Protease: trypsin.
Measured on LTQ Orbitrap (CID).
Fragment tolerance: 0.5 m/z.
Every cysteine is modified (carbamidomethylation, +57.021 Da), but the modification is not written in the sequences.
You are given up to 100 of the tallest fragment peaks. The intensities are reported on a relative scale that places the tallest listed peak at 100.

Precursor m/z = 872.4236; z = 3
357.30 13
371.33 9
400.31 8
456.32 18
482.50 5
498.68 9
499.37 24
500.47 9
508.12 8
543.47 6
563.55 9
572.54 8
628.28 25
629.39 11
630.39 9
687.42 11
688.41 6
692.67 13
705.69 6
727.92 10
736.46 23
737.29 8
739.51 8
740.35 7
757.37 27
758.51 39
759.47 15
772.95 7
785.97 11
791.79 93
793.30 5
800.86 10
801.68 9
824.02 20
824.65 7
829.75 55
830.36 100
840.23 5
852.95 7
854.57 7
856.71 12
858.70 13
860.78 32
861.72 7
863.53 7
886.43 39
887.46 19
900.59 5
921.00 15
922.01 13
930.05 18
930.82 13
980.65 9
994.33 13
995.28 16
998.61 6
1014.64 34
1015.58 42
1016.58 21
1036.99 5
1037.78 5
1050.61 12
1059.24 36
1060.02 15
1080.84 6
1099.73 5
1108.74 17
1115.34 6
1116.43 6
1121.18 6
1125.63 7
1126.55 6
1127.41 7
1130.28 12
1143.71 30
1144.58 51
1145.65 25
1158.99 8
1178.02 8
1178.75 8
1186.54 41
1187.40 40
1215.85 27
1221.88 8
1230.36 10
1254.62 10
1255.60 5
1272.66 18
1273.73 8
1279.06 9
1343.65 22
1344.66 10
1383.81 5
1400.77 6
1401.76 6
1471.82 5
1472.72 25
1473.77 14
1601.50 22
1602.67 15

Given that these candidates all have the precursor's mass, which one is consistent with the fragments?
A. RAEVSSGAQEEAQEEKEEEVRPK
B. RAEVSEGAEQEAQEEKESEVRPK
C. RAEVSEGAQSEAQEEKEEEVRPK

Choose A, RAEVSSGAQEEAQEEKEEEVRPK. Counting the matched b and y ions gives 36 for A, 18 for B and 33 for C.

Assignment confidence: 99%
Matched peaks: 357.30 b3, 400.31 y3, 456.32 b4, 499.37 y4, 500.47 y4 isotope, 543.47 b5, 572.54 y9++ or b11++, 628.28 y5, 629.39 y5 isotope, 687.42 b7, 688.41 b7 isotope, 736.46 y12++, 757.37 y6, 758.51 b8, 759.47 b8 isotope, 791.79 b21+++, 800.86 y13++, 824.02 b22+++, 886.43 y7 or b9, 998.61 b10-NH3, 1014.64 y8, 1015.58 b10, 1016.58 b10 isotope, 1036.99 y18++, 1059.24 b19++, 1080.84 y19++, 1099.73 b20-H2O++, 1108.74 b20++, 1121.18 y20-H2O++, 1125.63 y9-H2O, 1126.55 y9-H2O isotope, 1130.28 y20++, 1143.71 y9, 1144.58 b11, 1145.65 b11 isotope, 1186.54 b21++, 1230.36 y22++, 1254.62 y10-H2O, 1272.66 y10, 1273.73 y10 isotope, 1343.65 b13, 1344.66 b13 isotope, 1383.81 y11-NH3, 1400.77 y11, 1401.76 y11 isotope, 1471.82 y12, 1472.72 b14, 1473.77 b14 isotope